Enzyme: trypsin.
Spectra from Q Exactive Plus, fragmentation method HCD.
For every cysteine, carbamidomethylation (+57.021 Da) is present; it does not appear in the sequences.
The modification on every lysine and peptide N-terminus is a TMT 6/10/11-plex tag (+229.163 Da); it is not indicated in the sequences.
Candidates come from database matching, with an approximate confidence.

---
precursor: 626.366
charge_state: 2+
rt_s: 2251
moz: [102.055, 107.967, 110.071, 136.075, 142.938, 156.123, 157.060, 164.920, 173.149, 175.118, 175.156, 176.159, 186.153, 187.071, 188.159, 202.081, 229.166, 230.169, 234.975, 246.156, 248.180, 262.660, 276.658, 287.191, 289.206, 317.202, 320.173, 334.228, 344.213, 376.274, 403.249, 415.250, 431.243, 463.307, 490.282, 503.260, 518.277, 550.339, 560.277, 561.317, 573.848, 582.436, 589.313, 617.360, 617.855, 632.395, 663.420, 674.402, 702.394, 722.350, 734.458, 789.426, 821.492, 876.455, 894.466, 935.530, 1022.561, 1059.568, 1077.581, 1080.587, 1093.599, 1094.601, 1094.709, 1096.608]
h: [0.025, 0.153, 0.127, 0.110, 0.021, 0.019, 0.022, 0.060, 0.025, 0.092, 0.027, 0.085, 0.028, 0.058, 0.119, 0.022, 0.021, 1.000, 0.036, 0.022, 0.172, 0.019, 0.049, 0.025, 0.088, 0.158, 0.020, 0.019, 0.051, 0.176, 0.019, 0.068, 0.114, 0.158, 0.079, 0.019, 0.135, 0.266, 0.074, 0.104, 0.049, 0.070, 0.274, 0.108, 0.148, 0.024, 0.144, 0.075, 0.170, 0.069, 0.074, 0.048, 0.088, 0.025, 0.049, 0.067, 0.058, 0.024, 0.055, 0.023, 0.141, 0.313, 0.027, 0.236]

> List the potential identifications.
SNSAISSK (prob. 0.99)

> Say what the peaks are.
376.274 = y1, 463.307 = y2, 550.339 = y3, 663.420 = y4, 734.458 = y5, 821.492 = y6, 935.530 = y7, 317.202 = b1, 431.243 = b2, 518.277 = b3, 589.313 = b4, 702.394 = b5, 789.426 = b6, 876.455 = b7, 289.206 = a1, 403.249 = a2, 490.282 = a3, 561.317 = a4, 674.402 = a5, 617.360 = precursor-H2O++, 617.855 = precursor-NH3++, 230.169 = tag ion

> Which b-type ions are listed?
b1, b2, b3, b4, b5, b6 and b7.

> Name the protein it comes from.
Serine/threonine-protein kinase Nek1 (Nek1, P51954), residues 654 to 661.

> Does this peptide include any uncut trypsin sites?
No, none.

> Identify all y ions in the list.
y1, y2, y3, y4, y5, y6 and y7.